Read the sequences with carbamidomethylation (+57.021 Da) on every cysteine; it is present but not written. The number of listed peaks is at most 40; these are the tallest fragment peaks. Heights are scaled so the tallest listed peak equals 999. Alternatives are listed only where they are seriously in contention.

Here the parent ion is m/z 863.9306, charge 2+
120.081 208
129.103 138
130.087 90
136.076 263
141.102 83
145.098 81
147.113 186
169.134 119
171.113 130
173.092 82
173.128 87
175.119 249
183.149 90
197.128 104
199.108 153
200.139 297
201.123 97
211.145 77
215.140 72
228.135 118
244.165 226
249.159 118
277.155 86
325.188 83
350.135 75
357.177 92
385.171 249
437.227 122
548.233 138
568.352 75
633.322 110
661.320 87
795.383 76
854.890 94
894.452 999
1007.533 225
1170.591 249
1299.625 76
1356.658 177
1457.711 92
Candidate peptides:
1. TAPTGEYLPSGSFMIR	99%
Matched intensity: 63%
Source protein: Nuclear export mediator factor NEMF (CELE_Y82E9BR.18, Q9BKR5)
Residues: 588-603
Protein's organism: Caenorhabditis elegans
Order not shown by the fragments: T1-A2, P9-I15
Labelled peaks:
  120.08 imm. F
  136.08 imm. Y
  145.10 a2
  171.11 internal PT-CO
  173.09 b2
  175.12 y1
  183.15 internal LP-CO
  199.11 internal PT
  211.15 internal LP
  249.16 internal YL-CO
  277.16 internal YL
  350.14 internal GEY
  385.17 internal PTGE
  548.23 internal PTGEY
  661.32 internal PTGEYL
  894.45 y8
  1007.53 y9
  1170.59 y10
  1299.63 y11
  1356.66 y12
  1457.71 y13

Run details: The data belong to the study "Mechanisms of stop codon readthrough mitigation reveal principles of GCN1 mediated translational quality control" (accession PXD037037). The study's record names Caenorhabditis elegans and Homo sapiens. Peptides were produced with trypsin as the protease. Instrument and fragmentation method: Q Exactive HF, HCD.